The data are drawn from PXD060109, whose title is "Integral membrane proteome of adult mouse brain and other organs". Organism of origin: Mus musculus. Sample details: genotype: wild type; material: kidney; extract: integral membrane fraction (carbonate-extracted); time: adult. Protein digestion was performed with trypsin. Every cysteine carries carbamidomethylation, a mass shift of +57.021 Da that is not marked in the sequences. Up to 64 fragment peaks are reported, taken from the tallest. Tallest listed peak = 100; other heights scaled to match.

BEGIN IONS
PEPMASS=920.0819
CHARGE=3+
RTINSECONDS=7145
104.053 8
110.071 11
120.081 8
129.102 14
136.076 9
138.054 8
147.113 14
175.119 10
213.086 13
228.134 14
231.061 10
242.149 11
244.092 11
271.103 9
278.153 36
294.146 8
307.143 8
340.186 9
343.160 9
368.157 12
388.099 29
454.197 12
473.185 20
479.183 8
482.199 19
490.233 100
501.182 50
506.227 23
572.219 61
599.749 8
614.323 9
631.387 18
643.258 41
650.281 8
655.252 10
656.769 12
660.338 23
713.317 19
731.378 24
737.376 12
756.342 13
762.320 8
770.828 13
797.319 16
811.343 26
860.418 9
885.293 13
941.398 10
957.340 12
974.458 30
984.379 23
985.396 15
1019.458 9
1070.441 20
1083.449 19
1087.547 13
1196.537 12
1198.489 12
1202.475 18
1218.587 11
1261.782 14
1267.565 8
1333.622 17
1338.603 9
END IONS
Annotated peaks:
mz,ion
104.053,imm(M)
110.071,imm(H)
129.102,y1-H2O
147.113,y1
213.086,internal PD
228.134,internal NL
242.149,internal LQ
244.092,internal NE
278.153,y2
343.160,internal NLD
479.183,b9^2
482.199,b5
490.233,y4
599.749,b11^2
650.281,b7
656.769,b12^2
660.338,y6
713.317,b13^2
731.378,y7
762.320,b14-NH3^2
770.828,b14^2
797.319,b8
860.418,y8
941.398,b17-NH3^2
957.340,b9
974.458,y9
1070.441,b10
1087.547,y10
1198.489,b11
1218.587,y11
1333.622,y12
Rank 1: DGTAHPAM(ox)CLQNLDMLNEAGLPDMK 99%
Modifications: oxidation on M8; Calculated mass: 2757.2230 Da; Precursor mass error: +0.3 ppm; Intensity explained: 49%; Bond coverage: 17 of 24; Protein: Acylcarnitine hydrolase (Ces2c, Q91WG0); Position in protein: 89-113; Species: Mus musculus; Stretches of unproven order: D1-H5, P6-A7, G20-L21, P22-D23